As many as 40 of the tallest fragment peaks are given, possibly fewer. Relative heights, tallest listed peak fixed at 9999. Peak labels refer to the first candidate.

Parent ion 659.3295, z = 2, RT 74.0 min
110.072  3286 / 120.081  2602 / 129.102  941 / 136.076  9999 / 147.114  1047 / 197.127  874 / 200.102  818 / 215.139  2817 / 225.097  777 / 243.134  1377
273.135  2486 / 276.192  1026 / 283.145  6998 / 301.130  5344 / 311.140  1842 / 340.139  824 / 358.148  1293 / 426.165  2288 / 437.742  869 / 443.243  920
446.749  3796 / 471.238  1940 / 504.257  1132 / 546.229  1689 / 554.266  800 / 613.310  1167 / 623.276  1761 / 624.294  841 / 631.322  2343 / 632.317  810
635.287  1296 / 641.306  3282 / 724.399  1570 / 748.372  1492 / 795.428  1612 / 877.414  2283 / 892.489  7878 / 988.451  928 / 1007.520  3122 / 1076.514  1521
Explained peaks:
| m/z | ion |
|---|---|
| 120.08 | immonium F |
| 129.10 | y1-H2O |
| 136.08 | immonium Y |
| 147.11 | y1 |
| 283.15 | a2 |
| 311.14 | b2 |
| 426.17 | b3 |
| 437.74 | y8-H2O^2 |
| 446.75 | y8^2 |
| 504.26 | y9^2 |
| 724.40 | y6 |
| 795.43 | y7 |
| 892.49 | y8 |
| 1007.52 | y9 |
Interpretation: YFDPATGK[Carbamidomethyl]FSK (medium, 70%)

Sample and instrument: Sample conditions: organism: Gallus gallus; fraction: high-pH fraction 7. The protease here was trypsin. Spectra from Q Exactive, fragmentation method HCD.